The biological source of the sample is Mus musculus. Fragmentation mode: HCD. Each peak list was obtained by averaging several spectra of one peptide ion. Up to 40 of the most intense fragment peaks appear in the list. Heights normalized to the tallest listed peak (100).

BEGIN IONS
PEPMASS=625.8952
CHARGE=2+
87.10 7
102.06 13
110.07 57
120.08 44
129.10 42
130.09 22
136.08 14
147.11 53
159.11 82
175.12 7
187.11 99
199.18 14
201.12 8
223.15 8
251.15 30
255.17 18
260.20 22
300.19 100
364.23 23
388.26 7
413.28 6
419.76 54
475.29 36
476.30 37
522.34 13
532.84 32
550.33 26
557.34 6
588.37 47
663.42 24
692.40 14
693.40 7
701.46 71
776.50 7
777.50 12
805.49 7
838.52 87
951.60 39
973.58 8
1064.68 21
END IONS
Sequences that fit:
#1 SVILHLISQLK - low
#2 SVILHLLSQLK - low
These differ only by I and L, which have the same mass.
Peak labels for the first candidate:
H immonium 110.07
y1-H2O 129.10
y1-NH3 130.09
y1 147.11
a2 159.11
b2 187.11
internal-IS 201.12
internal-LH-CO 223.15
internal-LH 251.15
y2 260.20
b3 300.19
internal-ILH 364.23
y3 388.26
b4 413.28
y7 2+ 419.76
y4 475.29
y8 2+ 476.30
a5 522.34
y9 2+ 532.84
b5 550.33
y5 588.37
b6 663.42
y6 701.46
b7 776.50
y7 838.52
y8 951.60
b9-H2O 973.58
y9 1064.68